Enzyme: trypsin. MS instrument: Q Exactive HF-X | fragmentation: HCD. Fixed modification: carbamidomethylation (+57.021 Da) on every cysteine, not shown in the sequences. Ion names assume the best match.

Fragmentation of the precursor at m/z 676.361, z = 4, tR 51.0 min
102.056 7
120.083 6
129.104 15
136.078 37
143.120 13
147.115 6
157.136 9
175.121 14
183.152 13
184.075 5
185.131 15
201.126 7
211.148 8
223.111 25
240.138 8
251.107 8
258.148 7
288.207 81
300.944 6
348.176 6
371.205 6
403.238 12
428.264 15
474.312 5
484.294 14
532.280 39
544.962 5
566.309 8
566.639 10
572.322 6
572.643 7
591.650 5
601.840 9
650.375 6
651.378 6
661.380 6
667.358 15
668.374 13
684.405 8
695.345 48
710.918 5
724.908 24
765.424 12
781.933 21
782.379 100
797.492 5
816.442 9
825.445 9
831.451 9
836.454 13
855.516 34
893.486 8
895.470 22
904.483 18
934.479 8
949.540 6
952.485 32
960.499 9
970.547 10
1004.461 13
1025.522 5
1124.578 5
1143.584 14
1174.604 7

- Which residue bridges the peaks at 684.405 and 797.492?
  Observed difference: 113.087. Matching residue: leucine or isoleucine (L/I). Residue mass: 113.084.

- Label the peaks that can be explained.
  175.121 is y1; 288.207 is y2; 403.238 is y3; 532.280 is y4; 695.345 is y5; 348.176 is y5(2+); 782.379 is y6; 952.485 is y8; 185.131 is b2; 684.405 is b6; 797.492 is b7; 601.840 is b11(2+); 724.908 is b13(2+); 781.933 is b14(2+); 825.445 is b15(2+); 904.483 is b17(2+); 934.479 is y8-H2O; 816.442 is b15-H2O(2+); 895.470 is b17-H2O(2+); 157.136 is a2; 201.126 is internal-LS; 223.111 is internal-SY-CO; 240.138 is internal-EK-H2O; 251.107 is internal-SY; 258.148 is internal-EK; 102.056 is imm(E); 120.083 is imm(F); 136.078 is imm(Y)

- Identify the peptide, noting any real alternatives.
  - LAEKLELGPHNFVNSTGLSYEDIR [0.99]
Probably mixed in: RVDIPSYQVDPGQVISVR, charge 3, m/z 676.71; its peaks: 474.312 is y4; 484.294 is b4; 831.451 is b7; 855.516 is y8; 970.547 is y9